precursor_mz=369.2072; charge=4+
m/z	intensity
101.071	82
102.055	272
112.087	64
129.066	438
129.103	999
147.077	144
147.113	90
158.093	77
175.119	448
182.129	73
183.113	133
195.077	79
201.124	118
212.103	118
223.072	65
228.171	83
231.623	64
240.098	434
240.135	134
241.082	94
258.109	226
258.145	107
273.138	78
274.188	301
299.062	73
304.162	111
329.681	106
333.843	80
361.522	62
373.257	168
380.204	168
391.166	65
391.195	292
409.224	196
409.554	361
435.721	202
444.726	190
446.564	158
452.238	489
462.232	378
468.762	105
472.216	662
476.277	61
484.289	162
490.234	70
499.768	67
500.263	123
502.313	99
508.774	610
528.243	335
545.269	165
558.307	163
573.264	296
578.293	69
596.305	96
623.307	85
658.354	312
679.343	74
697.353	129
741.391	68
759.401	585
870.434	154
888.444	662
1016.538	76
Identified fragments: [(147.113, "y1 +K"), (462.232, "b4"), (231.623, "b4^2+"), (452.238, "b8^2+"), (1016.538, "b9 +I"), (508.774, "b9^2+"), (558.307, "b10^2+ +V"), (129.103, "y1-H2O"), (182.129, "b2-H2O"), (183.113, "b2-NH3"), (499.768, "b9-H2O^2+"), (500.263, "b9-NH3^2+")]
Peptide: KAN(+0.98)FVDNLIVDPK (0.85) or something unlisted (0.15)
Formula: C67H108N16O21
Monoisotopic mass: 1472.7875 Da
Intensity explained: 25%
Precursor neutral mass: 1472.800 Da

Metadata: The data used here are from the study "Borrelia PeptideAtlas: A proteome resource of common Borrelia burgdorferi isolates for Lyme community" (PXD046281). Source species: Borreliella burgdorferi. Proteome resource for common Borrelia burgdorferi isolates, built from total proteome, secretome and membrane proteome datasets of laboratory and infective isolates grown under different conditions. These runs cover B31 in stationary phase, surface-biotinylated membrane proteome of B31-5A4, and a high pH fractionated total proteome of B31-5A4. Conditions of this sample: run type: fraction series; strain: B31-5A4; extract: total proteome, high pH reversed-phase fractionation; fraction: fraction 11.